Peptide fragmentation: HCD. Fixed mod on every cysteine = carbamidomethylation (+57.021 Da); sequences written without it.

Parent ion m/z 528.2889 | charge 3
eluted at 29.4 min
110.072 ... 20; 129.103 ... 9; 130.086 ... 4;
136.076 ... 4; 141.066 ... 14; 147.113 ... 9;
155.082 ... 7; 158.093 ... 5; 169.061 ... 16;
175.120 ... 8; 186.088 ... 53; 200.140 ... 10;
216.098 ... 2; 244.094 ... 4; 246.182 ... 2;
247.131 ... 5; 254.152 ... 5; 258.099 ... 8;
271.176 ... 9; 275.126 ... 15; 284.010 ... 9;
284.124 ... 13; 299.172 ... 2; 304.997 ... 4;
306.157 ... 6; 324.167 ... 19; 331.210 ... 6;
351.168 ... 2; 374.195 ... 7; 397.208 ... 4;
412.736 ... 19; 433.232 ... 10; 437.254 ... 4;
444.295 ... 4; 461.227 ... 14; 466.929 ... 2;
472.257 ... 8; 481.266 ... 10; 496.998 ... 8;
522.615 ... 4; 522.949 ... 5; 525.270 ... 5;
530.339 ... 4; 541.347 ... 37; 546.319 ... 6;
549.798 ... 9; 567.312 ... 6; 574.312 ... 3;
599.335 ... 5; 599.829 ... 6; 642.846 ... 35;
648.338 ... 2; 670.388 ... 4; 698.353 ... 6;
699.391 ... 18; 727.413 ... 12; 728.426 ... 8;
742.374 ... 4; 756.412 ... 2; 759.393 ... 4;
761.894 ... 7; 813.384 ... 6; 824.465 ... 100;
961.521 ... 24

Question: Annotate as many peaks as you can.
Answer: 175.120 = y1 +R; 331.210 = y3 +GV; 444.295 = y4 +L; 541.347 = y5 +P; 271.176 = y5^2; 670.388 = y6 +E; 727.413 = y7 +G; 824.465 = y8 +P; 412.736 = y8^2; 961.521 = y9 +H; 481.266 = y9^2; 549.798 = y10^2 +H; 599.335 = y11^2 +V; 642.846 = y12^2 +S; 699.391 = y13^2 +I; 756.412 = y14^2 +N; 186.088 = b2 +AN; 299.172 = b3 +I; 759.393 = b7; 472.257 = y9-H2O^2; 169.061 = b2-NH3; 742.374 = b7-NH3; 158.093 = a2; 522.615 = precursor-NH3^3; 155.082 = PG internal; 247.131 = HH-CO internal; 275.126 = HH internal; 284.124 = PGE internal; 306.157 = SVH-H2O internal; 324.167 = SVH internal; 374.195 = VHH internal; 397.208 = GEPL internal; 437.254 = ISVH internal; 461.227 = SVHH internal; 110.072 = imm H; 522.949 = precursor-NH3^3 13C

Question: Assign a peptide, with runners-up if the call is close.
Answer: ANISVHHPGEPLGVR (0.99)